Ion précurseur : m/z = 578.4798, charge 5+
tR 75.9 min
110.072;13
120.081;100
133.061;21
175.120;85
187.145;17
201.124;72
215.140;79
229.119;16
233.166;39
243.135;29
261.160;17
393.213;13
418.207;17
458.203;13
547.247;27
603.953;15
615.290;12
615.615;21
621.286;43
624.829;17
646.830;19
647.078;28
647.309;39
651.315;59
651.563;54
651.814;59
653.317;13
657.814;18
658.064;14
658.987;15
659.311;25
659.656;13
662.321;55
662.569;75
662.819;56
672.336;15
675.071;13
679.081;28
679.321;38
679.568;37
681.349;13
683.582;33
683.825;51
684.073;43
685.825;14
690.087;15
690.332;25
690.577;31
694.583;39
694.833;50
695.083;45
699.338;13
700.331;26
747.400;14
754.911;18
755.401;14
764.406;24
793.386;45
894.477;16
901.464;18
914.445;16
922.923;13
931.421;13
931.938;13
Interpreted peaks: [(120.081, "imm F"), (175.120, "y1"), (215.140, "a2"), (694.833, "y11-NH3++"), (793.386, "y6"), (621.286, "y15+++"), (243.135, "b2"), (547.247, "y4"), (700.331, "b6"), (418.207, "y3"), (914.445, "b8"), (672.336, "a6"), (658.987, "y16+++"), (699.338, "b18+++"), (931.421, "y15++"), (458.203, "int. GERD"), (922.923, "y15-NH3++")]
First choice: LEGERDITLGFVDLLRDDFVEQDR and a calcium ion in place of two protons (+37.947 Da), position not fixed by the fragments
Confidence in the match: low

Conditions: The digest was prepared with trypsin. Fragmentation = HCD.